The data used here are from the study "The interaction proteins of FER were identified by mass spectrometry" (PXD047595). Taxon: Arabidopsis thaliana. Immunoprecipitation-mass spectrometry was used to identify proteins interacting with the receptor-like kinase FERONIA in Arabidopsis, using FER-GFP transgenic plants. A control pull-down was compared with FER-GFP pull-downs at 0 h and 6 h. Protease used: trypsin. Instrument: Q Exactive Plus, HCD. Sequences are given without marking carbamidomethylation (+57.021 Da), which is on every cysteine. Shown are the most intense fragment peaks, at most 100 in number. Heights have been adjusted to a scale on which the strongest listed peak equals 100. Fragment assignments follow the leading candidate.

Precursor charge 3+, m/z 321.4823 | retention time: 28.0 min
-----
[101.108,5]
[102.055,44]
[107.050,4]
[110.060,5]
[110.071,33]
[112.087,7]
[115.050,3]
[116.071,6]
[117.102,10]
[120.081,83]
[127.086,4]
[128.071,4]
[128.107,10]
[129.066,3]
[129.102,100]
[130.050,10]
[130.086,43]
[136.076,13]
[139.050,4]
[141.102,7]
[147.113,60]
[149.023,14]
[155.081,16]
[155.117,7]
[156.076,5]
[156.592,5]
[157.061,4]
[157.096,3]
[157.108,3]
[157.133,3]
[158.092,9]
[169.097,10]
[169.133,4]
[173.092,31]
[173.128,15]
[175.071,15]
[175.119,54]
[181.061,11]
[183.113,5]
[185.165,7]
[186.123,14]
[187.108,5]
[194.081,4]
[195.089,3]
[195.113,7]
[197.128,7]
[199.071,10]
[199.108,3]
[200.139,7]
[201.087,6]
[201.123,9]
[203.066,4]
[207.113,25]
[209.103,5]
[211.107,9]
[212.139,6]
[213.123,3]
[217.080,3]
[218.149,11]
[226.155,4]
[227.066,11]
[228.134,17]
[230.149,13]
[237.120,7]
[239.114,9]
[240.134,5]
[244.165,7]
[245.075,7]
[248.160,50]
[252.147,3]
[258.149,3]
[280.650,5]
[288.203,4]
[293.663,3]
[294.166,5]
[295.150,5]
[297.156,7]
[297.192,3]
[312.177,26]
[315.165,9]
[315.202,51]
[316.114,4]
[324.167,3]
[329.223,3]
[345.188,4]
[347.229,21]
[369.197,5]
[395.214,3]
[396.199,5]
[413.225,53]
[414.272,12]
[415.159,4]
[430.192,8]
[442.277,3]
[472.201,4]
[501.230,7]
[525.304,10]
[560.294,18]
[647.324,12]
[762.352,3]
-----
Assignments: 175.119 y1 +R; 312.177 y2 +H; 156.592 y2^2; 413.225 y3 +T; 560.294 y4 +F; 280.650 y4^2; 647.324 y5 +S; 324.167 y5^2; 762.352 y6 +D; 201.087 b2 +AE; 316.114 b3 +D; 157.108 y1-18; 158.092 y1-17; 294.166 y2-18; 295.150 y2-17; 395.214 y3-18; 396.199 y3-17; 315.165 y5-18^2; 173.092 a2; 102.055 immonium E; 110.071 immonium H; 112.087 immonium R-17; 120.081 immonium F
Candidate: AEDSFTHR
Assignment confidence: secure, 99%
Modified residues: none | Elemental formula: C40H59N13O15 | Calculated monoisotopic mass: 961.4254 Da | Mass error: -0.3 ppm | Matched intensity: 34% | Residues the ladder does not order: A1-E2